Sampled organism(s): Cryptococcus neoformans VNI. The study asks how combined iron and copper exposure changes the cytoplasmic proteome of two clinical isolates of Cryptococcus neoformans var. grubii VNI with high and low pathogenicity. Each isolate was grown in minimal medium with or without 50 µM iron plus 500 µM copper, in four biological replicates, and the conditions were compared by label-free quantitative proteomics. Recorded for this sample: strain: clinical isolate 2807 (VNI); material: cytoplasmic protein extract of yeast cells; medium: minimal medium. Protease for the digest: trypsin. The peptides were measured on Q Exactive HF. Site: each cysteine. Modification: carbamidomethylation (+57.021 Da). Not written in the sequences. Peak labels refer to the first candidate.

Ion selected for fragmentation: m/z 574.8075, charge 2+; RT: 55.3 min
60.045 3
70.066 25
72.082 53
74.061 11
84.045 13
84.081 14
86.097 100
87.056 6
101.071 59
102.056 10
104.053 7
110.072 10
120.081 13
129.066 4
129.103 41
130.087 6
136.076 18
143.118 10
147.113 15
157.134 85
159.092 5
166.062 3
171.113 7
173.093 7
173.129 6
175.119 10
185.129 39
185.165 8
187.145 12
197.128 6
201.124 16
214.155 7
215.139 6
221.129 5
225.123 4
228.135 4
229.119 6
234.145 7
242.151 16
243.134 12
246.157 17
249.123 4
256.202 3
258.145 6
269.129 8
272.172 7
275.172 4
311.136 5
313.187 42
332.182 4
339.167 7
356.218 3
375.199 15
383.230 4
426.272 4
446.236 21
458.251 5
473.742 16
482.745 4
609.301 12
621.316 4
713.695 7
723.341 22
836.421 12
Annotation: Imm-E-H2O (84.045) | Imm-L/I (86.097) | Imm-N (87.056) | Imm-Q (101.071) | Imm-E (102.056) | Imm-Y (136.076) | a2 (157.134) | y1 (175.119) | b2 (185.129) | IQ-CO internal (214.155) | LN internal (228.135) | IQ internal (242.151) | y2 (246.157) | b3 (313.187) | y3 (375.199) | b4 (426.272) | y4 (446.236) | y8-H2O²⁺ (473.742) | y8²⁺ (482.745) | y5 (609.301) | y6 (723.341) | y7 (836.421)
Leading candidate: AIQLNYAEAR
ID confidence: confident
Other candidates: none
Modifications: none | Formula: C50H81N15O16 | Calculated mass: 1147.5986 Da | Precursor error: +1.6 ppm | Share of listed intensity explained: 58% | Backbone bonds with an ion: 8 of 9 | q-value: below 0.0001 | Organism: Cryptococcus neoformans | Order taken from the database: A1-I2